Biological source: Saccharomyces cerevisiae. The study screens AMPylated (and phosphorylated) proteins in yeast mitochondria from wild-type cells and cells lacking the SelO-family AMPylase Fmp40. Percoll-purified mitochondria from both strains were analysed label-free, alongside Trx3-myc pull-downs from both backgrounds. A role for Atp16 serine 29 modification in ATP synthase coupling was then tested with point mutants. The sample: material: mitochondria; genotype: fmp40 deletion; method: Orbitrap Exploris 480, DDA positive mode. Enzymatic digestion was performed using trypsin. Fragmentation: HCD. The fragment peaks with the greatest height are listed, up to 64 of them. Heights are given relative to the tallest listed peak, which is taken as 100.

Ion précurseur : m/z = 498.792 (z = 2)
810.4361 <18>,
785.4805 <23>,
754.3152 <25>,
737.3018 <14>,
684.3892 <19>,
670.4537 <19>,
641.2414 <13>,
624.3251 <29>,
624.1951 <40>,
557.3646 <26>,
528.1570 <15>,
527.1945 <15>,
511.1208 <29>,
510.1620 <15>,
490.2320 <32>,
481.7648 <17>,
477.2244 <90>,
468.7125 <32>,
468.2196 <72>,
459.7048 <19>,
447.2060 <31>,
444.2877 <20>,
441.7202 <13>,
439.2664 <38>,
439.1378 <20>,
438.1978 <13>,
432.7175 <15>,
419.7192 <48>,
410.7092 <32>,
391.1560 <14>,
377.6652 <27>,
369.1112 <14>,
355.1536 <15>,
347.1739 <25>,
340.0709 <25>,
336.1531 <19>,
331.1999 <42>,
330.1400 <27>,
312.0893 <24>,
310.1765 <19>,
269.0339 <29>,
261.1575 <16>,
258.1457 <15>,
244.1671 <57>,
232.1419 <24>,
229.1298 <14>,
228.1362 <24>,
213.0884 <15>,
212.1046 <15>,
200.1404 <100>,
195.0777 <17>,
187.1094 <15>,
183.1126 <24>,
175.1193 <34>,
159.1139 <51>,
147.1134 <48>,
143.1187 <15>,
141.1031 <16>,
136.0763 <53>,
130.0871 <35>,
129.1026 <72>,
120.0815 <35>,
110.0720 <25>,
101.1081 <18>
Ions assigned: 147.11 y1 | 244.17 y2 | 331.20 y3 | 444.29 y4 | 557.36 y5 | 670.45 y6 | 785.48 y7 | 212.10 b2 | 129.10 y1-18 | 130.09 y1-17 | 195.08 b2-17 | 101.11 immonium K
Proposed sequence: NPDILLSPK 99%
Modified residues: none | Chemical formula: C45H77N11O14 | Calculated monoisotopic mass: 995.5651 Da | Bonds covered: 7 of 8 | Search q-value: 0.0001 | Protein match: ATPase expression protein 2, mitochondrial (AEP2, P22136) | Position in protein: 230-238 | Neutral mass: 995.569 Da